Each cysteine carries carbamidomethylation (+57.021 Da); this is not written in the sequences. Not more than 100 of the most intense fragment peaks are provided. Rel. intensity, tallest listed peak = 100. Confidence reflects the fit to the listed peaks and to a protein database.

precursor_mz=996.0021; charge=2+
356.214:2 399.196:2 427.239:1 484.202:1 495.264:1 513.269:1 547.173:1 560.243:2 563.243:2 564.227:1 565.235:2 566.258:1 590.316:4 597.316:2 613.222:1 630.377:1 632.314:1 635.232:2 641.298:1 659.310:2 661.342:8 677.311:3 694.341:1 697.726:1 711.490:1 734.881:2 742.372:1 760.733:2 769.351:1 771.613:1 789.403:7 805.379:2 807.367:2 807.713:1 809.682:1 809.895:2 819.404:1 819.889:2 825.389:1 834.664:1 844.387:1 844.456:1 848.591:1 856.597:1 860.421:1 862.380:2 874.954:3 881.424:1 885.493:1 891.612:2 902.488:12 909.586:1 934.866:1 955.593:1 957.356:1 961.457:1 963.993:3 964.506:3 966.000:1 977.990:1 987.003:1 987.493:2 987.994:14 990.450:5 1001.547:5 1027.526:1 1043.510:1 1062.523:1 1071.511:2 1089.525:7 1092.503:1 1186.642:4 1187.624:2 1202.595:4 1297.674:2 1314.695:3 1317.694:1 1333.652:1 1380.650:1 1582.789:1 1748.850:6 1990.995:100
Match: LELSSM[Oxidation]QGQVIQAQDSLK
Match confidence: very high
Error: -7.3 ppm
Species: Bos taurus
Neutral mass: 1989.990 Da
Residues whose order the peaks leave open: L1-E2, S4-M6, Q14-K18
Fragment ions:
ion	m/z
b3	356.214
y5	590.316
b6-H2O	659.310
y6	661.342
b6	677.311
y7	789.403
b7	805.379
y15-NH3++	809.895
b8-H2O	844.387
b8	862.380
y16++	874.954
y8	902.488
parent-H2O++	987.003
parent-NH3++	987.493
b9	990.450
y9	1001.547
b10-H2O	1071.511
b10	1089.525
y11	1186.642
b11	1202.595
y12-NH3	1297.674
y12	1314.695
y16	1748.850
parent	1990.995

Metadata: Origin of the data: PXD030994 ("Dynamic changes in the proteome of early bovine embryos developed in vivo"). The material is from Bos taurus. The sample: strain: Holstein (donor dams); material: pooled embryos; setting: developed in vivo; time: blastocyst. Digestion: trypsin. MS instrument: timsTOF Pro.